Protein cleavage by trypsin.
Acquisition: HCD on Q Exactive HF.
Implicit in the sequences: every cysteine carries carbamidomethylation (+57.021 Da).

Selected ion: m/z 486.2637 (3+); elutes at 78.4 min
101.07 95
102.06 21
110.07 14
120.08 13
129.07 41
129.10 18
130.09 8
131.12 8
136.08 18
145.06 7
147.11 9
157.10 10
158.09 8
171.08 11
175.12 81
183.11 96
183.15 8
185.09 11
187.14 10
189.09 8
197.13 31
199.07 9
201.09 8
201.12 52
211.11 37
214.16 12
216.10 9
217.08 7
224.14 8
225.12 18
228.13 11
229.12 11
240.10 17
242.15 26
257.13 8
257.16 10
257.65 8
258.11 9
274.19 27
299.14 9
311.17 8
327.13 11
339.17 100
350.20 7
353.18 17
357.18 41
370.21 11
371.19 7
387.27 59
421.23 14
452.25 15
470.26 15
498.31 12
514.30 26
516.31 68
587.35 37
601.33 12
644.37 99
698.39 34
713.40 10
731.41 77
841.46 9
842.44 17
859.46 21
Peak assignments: b3-H2O at 339.17, y6 at 644.37, immonium Q at 101.07, y1 at 175.12, y7 at 731.41, y4 at 516.31, y3 at 387.27, a2 at 201.12, int GA at 129.07, b3 at 357.18, y5 at 587.35, b2-H2O at 211.11, y2 at 274.19, int QL at 242.15, a1 at 102.06, y8 at 859.46, y8-NH3 at 842.44, int GAE-H2O at 240.10, b4 at 470.26, b4-H2O at 452.25, y8-H2O++ at 421.23, int QL-CO at 214.16, y4-H2O at 498.31, int QLQ at 370.21, int VQ at 228.13, b2 at 229.12, y2-NH3 at 257.16, y7-H2O at 713.40, int GAE at 258.11, int QS at 216.10, y8-H2O at 841.46, y1-NH3 at 158.09, int AE at 201.09, int QQ at 257.13, int GAEL at 371.19, int SG at 145.06
Candidate: EVQLQQSGAELVR - 99%
Formula: C61H105N19O22; Error: +0.8 ppm; Share of listed intensity explained: 71%; Bonds covered: 11 of 12; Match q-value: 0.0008; Precursor neutral mass: 1455.769 Da; Peptide ends: one end was not made by the enzyme; Stretches of unproven order: E1-V2